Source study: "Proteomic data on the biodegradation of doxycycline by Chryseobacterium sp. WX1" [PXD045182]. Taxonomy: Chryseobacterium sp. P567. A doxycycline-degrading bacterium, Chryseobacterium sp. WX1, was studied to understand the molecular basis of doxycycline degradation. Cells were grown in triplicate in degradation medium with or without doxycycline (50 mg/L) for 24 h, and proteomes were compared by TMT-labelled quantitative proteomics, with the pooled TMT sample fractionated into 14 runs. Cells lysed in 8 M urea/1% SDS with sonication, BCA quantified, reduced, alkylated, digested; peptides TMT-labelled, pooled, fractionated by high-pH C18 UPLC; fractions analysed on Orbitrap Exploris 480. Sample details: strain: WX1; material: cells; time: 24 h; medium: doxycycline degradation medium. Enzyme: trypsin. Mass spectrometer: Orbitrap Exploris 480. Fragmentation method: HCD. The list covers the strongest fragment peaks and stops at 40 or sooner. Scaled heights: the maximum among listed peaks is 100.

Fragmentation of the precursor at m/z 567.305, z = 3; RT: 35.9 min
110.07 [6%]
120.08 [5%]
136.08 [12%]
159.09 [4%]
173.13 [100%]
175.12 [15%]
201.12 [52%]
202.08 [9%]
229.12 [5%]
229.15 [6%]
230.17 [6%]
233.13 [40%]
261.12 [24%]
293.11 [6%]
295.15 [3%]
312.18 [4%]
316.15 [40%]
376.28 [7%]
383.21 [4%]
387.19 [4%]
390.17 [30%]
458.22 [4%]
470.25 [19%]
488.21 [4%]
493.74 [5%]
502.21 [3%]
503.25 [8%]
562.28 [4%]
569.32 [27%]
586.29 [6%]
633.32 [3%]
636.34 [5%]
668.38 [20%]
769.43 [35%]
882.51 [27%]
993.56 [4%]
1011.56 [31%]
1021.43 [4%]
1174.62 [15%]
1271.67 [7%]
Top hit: SLDIPYELTVVSAHR (firm)
Mods: none
Molecular formula: C76H122N20O24
Explained intensity: 88%
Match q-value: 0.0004
Measured neutral mass: 1698.893 Da
Fragment matches: 173.13 a(2), 201.12 b(2), 316.15 b(3), 233.13 PY-CO internal, 769.43 y(7), 1011.56 y(9), 390.17 PYE internal, 569.32 y(5), 882.51 y(8), 261.12 PY internal, 668.38 y(6), 470.25 y(4), 175.12 y(1), 1174.62 y(10), 136.08 imm Y, 503.25 IPYE internal, 1271.67 y(11), 110.07 imm H, 293.11 YE internal, 636.34 y(11)^2, 229.12 LD internal, 312.18 y(2), 383.21 y(3), 993.56 y(9)-H2O, 295.15 y(2)-NH3